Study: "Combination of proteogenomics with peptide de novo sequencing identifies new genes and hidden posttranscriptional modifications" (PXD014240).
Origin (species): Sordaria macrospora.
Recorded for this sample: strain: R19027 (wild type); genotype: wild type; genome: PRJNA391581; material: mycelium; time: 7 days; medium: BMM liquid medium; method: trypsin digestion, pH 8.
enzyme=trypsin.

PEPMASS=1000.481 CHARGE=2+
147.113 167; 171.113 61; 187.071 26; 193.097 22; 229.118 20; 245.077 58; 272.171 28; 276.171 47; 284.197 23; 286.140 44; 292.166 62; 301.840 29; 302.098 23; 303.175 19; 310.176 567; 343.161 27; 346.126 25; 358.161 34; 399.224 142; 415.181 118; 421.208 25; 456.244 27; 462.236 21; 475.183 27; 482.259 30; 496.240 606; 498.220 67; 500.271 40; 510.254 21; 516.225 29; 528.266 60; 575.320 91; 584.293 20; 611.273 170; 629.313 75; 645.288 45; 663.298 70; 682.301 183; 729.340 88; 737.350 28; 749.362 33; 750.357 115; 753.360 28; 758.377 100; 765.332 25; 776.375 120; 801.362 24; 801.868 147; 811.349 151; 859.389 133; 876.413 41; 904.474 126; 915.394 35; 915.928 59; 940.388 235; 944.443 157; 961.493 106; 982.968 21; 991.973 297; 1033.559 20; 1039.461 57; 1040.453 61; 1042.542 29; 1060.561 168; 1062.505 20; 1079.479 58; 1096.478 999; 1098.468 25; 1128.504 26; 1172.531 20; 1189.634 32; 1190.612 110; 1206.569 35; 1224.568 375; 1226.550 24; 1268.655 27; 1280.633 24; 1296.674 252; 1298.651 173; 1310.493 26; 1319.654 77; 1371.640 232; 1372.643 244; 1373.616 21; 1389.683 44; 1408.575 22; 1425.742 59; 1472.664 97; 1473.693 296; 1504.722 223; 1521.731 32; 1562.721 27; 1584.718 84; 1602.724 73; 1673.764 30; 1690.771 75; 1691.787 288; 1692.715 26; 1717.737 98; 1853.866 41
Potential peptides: {"LGLDETFKGVEEADGEYK": "99%"}
Chemical formula: C88H134N20O33; Calculated mass: 1998.9422 Da; Bonds covered: 15 of 17; Organism: Sordaria macrospora; Precursor neutral mass: 1998.947 Da
Peak assignments:
- 147.11: y1
- 310.18: y2
- 496.24: y4
- 611.27: y5
- 682.30: y6
- 811.35: y7
- 940.39: y8
- 1039.46: y9
- 1096.48: y10
- 1224.57: y11
- 1371.64: y12
- 1472.66: y13
- 801.36: y14²⁺
- 171.11: b2
- 284.20: b3
- 399.22: b4
- 528.27: b5
- 629.31: b6
- 776.38: b7
- 904.47: b8
- 961.49: b9
- 1060.56: b10
- 1389.68: b13
- 1504.72: b14
- 1690.77: b16
- 1853.87: b17
- 292.17: y2-H2O
- 421.21: y3-H2O
- 1206.57: y11-H2O
- 1584.72: y14-NH3
- 510.25: b5-H2O
- 758.38: b7-H2O
- 1042.54: b10-H2O
- 1372.64: b13-NH3
- 1673.76: b16-NH3
- 500.27: a5
- 991.97: parent-NH3²⁺
- 187.07: internal-AD
- 229.12: internal-LD
- 245.08: internal-DE
- 276.17: internal-FK
- 286.14: internal-GLD
- 302.10: internal-DGE
- 346.13: internal-DET
- 358.16: internal-LDE
- 415.18: internal-GLDE